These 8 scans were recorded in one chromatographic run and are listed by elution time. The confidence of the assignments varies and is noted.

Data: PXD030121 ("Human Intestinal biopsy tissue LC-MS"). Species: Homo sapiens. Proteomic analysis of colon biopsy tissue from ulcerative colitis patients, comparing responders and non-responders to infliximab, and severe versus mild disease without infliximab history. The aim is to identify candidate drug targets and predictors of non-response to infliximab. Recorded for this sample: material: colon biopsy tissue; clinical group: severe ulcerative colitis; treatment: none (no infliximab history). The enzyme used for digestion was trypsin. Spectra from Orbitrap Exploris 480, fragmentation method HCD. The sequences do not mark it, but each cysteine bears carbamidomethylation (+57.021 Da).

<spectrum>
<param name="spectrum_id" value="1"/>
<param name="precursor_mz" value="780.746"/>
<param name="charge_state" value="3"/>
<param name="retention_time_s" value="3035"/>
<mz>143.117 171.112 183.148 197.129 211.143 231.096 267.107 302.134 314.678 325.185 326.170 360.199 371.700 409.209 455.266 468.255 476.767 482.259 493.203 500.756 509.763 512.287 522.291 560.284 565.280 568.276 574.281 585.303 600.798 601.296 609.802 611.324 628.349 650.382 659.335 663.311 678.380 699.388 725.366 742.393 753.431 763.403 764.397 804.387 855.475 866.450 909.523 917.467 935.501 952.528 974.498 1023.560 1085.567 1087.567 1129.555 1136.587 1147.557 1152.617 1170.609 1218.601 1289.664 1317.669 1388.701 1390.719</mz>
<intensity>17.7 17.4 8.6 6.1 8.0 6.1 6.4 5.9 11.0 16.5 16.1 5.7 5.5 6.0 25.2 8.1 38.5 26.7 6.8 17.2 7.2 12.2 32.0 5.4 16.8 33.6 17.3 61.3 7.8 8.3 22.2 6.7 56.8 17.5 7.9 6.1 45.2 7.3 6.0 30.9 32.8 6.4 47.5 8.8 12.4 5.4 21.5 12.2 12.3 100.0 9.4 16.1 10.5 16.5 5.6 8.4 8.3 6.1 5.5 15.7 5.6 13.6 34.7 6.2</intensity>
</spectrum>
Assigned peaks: none made
Best hit: no confident match

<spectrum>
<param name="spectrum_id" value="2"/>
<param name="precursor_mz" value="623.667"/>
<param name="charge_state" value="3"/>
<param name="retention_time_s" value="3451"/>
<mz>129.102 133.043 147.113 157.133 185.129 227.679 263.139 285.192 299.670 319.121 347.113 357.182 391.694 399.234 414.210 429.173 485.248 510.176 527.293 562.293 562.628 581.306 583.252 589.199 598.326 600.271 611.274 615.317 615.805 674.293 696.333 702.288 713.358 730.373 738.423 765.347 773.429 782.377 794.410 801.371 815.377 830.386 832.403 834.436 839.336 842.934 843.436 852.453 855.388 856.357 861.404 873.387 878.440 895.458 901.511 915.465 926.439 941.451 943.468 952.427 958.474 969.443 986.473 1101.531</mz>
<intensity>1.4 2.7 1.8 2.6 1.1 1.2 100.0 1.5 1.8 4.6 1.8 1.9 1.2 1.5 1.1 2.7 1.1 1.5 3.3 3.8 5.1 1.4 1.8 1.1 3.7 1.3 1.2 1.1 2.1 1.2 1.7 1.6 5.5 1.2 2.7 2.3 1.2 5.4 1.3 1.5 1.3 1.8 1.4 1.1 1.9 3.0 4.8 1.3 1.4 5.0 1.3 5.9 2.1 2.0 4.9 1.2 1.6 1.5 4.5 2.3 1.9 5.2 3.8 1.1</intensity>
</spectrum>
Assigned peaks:
y1 +K: 147.11
b5: 598.33
b5^2: 299.67
b6 +D: 713.36
b6^2: 357.18
b7^2 +N: 414.21
y1-H2O: 129.10
b5-NH3: 581.31
b6-NH3: 696.33
Best hit: VRDINDNPPIFPESKK [35%] or another sequence or form [65%]

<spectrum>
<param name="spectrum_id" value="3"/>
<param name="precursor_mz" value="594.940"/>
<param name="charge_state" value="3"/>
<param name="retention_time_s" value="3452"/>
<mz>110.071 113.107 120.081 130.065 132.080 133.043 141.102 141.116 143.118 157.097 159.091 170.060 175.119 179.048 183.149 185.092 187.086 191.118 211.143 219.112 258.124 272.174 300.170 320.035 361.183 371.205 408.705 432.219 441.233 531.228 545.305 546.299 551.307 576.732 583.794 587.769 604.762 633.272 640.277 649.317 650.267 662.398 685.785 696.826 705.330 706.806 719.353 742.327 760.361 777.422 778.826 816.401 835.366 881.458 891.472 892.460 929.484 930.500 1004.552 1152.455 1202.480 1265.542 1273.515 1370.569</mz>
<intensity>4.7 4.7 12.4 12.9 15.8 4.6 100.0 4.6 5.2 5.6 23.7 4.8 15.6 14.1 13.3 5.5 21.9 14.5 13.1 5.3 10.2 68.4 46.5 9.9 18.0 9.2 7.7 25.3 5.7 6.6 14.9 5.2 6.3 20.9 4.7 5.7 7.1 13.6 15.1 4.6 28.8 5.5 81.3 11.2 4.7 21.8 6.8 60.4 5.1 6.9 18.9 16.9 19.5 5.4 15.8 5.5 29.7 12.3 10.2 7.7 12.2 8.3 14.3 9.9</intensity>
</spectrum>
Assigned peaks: none made
Best hit: not identified

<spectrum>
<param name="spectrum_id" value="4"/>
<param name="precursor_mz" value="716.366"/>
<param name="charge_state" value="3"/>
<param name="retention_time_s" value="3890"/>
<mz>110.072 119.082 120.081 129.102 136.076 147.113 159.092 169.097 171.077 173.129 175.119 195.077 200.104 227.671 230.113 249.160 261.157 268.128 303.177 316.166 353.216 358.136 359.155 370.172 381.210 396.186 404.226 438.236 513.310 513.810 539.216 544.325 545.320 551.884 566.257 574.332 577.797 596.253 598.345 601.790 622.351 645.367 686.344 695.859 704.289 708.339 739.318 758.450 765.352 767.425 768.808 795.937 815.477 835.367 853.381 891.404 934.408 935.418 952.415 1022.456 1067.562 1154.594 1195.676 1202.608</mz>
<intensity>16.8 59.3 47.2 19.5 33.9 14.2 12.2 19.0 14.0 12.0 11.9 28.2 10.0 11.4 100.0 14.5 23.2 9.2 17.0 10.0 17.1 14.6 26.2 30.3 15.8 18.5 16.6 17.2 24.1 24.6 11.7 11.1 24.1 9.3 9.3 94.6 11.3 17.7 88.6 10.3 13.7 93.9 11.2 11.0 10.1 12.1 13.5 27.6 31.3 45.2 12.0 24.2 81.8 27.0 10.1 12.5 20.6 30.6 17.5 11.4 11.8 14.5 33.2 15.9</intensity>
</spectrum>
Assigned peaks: none made
Best hit: unassigned

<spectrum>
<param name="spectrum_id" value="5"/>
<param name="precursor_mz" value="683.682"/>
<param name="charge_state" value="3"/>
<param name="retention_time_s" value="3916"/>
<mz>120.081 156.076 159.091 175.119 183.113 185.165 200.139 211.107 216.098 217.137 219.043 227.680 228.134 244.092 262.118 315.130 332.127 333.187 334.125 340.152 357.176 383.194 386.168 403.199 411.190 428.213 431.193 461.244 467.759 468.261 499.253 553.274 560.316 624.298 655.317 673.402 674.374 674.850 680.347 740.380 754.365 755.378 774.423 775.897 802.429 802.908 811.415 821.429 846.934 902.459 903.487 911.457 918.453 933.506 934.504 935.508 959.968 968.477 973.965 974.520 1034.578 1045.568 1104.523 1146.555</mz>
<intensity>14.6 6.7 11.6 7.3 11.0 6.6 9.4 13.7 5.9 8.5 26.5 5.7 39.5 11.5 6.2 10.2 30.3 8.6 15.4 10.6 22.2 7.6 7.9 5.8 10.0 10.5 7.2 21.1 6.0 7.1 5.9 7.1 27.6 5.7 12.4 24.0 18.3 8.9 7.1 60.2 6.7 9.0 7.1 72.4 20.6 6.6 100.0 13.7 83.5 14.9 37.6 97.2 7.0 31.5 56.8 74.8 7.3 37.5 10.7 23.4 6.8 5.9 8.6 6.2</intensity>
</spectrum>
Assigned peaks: none made
Best hit: no peptide assigned

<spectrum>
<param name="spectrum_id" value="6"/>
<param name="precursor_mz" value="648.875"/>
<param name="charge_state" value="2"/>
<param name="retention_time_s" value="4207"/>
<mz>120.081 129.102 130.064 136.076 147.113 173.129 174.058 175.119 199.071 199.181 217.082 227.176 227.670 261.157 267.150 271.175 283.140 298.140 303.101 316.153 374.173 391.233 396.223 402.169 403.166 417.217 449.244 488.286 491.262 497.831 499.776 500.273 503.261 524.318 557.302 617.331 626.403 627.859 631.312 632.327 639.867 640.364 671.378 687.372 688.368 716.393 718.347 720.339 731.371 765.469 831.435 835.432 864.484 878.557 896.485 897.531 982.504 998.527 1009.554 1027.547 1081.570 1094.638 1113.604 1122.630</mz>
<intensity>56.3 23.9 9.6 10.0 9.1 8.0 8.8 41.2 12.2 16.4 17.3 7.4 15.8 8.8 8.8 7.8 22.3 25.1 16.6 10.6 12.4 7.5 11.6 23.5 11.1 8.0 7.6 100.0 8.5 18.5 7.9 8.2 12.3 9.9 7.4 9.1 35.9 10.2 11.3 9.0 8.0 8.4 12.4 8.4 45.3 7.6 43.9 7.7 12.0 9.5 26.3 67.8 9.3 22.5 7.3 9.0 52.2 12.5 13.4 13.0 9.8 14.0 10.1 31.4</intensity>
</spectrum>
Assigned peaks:
y1 +R: 175.12
y5: 626.40
y8^2 +VLR: 497.83
b1 +[Acetyl]-M: 174.06
b2 +E: 303.10
b3 +V: 402.17
b8: 1009.55
b9 +I: 1122.63
y2-NH3: 271.18
y6-NH3: 765.47
y7-NH3: 878.56
a3: 374.17
a9: 1094.64
precursor-H2O^2: 639.87
precursor-NH3^2: 640.36
Best hit: [Acetyl]-MEVLRPQLIR [80%] or another sequence or form [20%]

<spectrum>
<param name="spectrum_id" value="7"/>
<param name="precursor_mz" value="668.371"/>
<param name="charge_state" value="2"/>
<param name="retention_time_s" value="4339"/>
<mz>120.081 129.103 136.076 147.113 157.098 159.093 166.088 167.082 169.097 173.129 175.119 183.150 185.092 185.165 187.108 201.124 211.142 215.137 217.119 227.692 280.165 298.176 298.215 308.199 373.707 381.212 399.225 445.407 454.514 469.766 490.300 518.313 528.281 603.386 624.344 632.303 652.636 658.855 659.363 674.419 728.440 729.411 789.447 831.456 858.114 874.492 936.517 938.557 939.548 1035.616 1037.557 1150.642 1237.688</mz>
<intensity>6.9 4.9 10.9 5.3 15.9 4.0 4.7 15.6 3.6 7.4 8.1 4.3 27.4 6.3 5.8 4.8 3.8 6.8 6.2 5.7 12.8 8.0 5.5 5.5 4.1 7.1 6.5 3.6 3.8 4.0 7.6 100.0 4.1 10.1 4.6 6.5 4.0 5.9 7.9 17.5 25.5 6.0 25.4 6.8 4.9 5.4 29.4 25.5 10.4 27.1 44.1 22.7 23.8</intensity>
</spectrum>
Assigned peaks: none made
Best hit: none found

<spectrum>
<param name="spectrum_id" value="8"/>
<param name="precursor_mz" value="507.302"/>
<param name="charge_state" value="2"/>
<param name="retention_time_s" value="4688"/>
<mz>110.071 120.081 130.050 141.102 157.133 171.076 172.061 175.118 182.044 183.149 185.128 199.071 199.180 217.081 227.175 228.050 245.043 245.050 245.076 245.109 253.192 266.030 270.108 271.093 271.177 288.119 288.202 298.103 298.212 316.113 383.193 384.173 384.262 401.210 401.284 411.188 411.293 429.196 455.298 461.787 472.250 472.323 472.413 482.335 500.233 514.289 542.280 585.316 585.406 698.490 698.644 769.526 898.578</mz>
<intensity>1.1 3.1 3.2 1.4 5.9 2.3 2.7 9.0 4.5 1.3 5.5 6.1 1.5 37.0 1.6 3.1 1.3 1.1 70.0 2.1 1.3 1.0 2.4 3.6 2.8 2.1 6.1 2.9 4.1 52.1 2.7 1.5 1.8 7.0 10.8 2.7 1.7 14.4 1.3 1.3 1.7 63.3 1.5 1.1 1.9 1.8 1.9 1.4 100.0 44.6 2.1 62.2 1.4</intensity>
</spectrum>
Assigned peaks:
y1 +R: 175.12
y2 +L: 288.20
y4 +LA: 472.32
y5 +I: 585.41
b4: 429.20
b5 +I: 542.28
y2-NH3: 271.18
y4-NH3: 455.30
b4-H2O: 411.19
GEE-H2O internal: 298.10
ILA internal: 298.21
GEE internal: 316.11
ILAL internal: 411.29
Best hit: LGEEILALR [40%] or another sequence or form [60%]